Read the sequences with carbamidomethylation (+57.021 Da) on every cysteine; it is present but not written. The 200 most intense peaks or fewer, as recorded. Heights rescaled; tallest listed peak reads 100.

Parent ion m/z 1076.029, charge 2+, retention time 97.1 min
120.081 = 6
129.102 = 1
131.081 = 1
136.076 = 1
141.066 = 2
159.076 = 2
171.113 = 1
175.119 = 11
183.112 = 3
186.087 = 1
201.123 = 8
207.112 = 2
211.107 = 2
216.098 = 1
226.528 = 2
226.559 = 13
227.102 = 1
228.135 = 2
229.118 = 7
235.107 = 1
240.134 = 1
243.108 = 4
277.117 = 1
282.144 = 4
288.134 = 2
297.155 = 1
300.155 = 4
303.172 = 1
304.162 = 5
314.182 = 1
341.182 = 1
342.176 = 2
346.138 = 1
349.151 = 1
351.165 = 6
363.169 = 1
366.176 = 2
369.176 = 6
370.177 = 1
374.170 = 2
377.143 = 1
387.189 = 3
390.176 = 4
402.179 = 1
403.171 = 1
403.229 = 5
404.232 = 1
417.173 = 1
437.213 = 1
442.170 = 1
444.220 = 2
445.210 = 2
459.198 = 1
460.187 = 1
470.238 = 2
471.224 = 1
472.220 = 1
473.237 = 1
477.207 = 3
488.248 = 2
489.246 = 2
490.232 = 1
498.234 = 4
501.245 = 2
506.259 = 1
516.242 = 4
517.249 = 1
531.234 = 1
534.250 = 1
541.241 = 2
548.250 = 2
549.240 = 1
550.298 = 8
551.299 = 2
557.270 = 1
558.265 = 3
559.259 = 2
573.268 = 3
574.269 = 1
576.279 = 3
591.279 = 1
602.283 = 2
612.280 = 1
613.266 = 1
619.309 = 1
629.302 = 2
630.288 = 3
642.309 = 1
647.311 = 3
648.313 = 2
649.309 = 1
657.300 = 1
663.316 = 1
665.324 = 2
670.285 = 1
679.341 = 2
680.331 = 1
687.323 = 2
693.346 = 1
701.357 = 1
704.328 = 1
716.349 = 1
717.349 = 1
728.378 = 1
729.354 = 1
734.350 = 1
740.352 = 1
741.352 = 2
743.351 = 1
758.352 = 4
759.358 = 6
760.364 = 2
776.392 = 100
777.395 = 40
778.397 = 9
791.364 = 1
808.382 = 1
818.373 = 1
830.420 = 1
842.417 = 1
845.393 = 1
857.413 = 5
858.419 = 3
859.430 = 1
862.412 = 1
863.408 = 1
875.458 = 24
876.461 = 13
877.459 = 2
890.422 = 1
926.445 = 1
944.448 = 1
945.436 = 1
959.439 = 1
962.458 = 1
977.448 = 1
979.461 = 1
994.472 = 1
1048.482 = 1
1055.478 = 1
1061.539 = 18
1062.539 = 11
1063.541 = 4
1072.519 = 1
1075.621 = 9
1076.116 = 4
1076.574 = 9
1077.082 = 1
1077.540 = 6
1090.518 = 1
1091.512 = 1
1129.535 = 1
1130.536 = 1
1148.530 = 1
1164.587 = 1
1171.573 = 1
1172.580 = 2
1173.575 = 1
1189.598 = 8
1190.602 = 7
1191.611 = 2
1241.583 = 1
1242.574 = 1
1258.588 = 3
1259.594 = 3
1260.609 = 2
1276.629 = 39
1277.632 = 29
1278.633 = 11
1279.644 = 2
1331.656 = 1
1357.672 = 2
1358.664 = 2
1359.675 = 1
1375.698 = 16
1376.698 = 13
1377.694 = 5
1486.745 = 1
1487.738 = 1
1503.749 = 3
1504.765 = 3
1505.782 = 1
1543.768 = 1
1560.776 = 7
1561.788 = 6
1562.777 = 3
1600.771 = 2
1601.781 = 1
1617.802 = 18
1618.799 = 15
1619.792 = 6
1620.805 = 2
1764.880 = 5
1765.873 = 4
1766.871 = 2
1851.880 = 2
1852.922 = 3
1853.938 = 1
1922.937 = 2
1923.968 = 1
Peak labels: y1 +R at 175.119, y2 +E at 304.162, y3 +V at 403.229, y4 +F at 550.298, y5 +E at 679.341, y6 +P at 776.392, y7 +V at 875.458, y8 +W at 1061.539, y9 +Q at 1189.598, y10 +S at 1276.629, y11 +V at 1375.698, y12 +Q at 1503.749, y13 +G at 1560.776, y14 +G at 1617.802, y15 +F at 1764.880, y16^2+ +S at 926.445, y17 +A at 1922.937, b2 +EV at 229.118, b3 +A at 300.155, b4 +S at 387.189, b5 +F at 534.250, b6 +G at 591.279, b10 at 962.458, b11 +Q at 1090.518, y9-NH3 at 1172.580, y10-NH3 at 1259.594, y11-NH3 at 1358.664, y14-NH3 at 1600.771, b2-H2O at 211.107, b3-H2O at 282.144, b4-H2O at 369.176, b5-H2O at 516.242, b6-H2O at 573.268, b7-H2O at 630.288, b8-H2O at 758.352, b9-H2O at 857.413, b10-H2O at 944.448, b10-NH3 at 945.436, b12-H2O at 1258.588, a2 at 201.123, a5 at 506.259, internal AS-CO at 131.081, internal AS-H2O at 141.066, internal AS at 159.076, internal VA at 171.113, internal GQ at 186.087, internal SF-CO at 207.112, internal SQ at 216.098, internal PE at 227.102, internal QV at 228.135, internal SF at 235.107, internal GGQ at 243.108, internal EF at 277.117, internal GGQV at 342.176, internal SFGG at 349.151, internal PEF at 374.170, internal FGGQ at 390.176, internal SQW at 402.179, internal VPEF at 473.237, internal VSQW at 501.245, internal PEFVE at 602.283, immonium F at 120.081, b4-H2O M+1 at 370.177, y3 M+1 at 404.232, b5-H2O M+1 at 517.249, y4 M+1 at 551.299, b6-H2O M+1 at 574.269, y6 M+1 at 777.395, y6 M+2 at 778.397, b9-H2O M+1 at 858.419, b9-H2O M+2 at 859.430, y7 M+1 at 876.461, y7 M+2 at 877.459, y8 M+1 at 1062.539, y8 M+2 at 1063.541, y9-NH3 M+1 at 1173.575, y9 M+1 at 1190.602, y9 M+2 at 1191.611, y10 M+1 at 1277.632, y10 M+2 at 1278.633, y10 M+3 at 1279.644, y11-NH3 M+1 at 1359.675, y11 M+1 at 1376.698, y11 M+2 at 1377.694, y12 M+1 at 1504.765, y13 M+1 at 1561.788, y14-NH3 M+1 at 1601.781, y14 M+1 at 1618.799, y14 M+2 at 1619.792, y14 M+3 at 1620.805, y15 M+1 at 1765.873, y15 M+2 at 1766.871
Sequences that fit:
1) EVASFGGQVSQWVPEFVER	99%
Modified residues: none; Formula: C98H143N25O30; Matched intensity: 75%; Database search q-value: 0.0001; Stretches of unproven order: E1-V2

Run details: Sample origin: Fervidobacterium pennivorans DSM 9078. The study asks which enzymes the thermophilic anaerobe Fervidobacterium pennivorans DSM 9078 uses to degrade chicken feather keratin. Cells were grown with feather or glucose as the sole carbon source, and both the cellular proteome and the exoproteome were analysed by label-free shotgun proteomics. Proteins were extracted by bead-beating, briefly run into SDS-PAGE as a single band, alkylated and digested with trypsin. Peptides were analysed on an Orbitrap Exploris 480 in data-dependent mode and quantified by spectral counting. Sample details: strain: DSM 9078; genome: CP003260. Proteins were subjected to digestion with trypsin. Data were collected on Orbitrap Exploris 480.